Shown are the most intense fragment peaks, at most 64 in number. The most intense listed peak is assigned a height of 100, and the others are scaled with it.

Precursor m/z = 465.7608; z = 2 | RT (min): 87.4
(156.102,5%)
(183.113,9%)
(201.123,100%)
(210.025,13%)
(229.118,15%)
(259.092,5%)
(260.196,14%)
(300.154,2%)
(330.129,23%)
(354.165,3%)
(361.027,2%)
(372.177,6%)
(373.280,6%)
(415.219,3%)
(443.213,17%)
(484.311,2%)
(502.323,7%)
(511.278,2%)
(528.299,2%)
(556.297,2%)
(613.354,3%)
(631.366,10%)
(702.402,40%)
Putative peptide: DLAEELLK (confidence 0.99)
Modifications: none | Chemical formula: C41H71N9O15 | Calculated monoisotopic mass: 929.5070 Da | Precursor error: +0.1 ppm | Backbone bonds with an ion: 5 of 7 | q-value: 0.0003 | Precursor neutral mass: 929.507 Da | Order taken from the database: D1-L2, L7-K8
Ion assignments: 201.123 a2 | 229.118 b2 | 259.092 internal EE | 260.196 y2 | 300.154 b3 | 330.129 internal AEE | 354.165 internal EEL-H2O | 372.177 internal EEL | 373.280 y3 | 443.213 internal LAEE | 484.311 y4-H2O | 502.323 y4 | 613.354 y5-H2O | 631.366 y5 | 702.402 y6

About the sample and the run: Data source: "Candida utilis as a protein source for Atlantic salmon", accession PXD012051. Derived from Salmo salar. The peptides come from proteins digested with trypsin. Measurements were performed with Q Exactive as the instrument.